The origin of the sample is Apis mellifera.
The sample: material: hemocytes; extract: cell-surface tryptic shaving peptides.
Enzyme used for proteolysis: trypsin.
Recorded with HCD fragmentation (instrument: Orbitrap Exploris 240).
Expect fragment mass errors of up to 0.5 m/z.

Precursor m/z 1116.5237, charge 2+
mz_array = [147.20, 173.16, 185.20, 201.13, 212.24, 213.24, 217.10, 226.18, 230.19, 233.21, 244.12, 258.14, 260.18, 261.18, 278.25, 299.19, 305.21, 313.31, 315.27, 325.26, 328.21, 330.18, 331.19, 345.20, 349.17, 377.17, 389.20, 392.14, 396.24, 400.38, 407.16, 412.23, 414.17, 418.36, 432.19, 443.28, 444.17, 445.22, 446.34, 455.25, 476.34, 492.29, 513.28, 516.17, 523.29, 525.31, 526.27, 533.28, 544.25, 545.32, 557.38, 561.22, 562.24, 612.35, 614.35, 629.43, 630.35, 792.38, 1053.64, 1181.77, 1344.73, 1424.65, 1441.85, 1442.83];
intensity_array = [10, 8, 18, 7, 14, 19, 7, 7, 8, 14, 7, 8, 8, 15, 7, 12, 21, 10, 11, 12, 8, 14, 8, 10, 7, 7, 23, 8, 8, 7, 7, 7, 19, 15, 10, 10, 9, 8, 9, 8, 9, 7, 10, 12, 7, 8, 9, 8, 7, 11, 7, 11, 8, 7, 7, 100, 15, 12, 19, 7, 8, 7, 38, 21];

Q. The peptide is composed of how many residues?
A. 20 residues long.

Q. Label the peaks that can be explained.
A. y6 629.43, y13 1441.85, y3 305.21, y13+i 1442.83, y10 1053.64, b2 213.24, a2 185.20, y6+i 630.35, y4 418.36, y7 792.38, b4 443.28, y1 147.20, b3 328.21, y12 1344.73, y11 1181.77, b5 557.38, y4-H2O 400.38, y6-NH3 612.35, y13-NH3 1424.65, y2-NH3 201.13

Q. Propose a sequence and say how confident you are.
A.
1. IVDDNSFPYQSSSYPNLSAK, probability 99%

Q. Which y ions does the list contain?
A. y1, y3, y4, y6, y7, y10, y11, y12 and y13.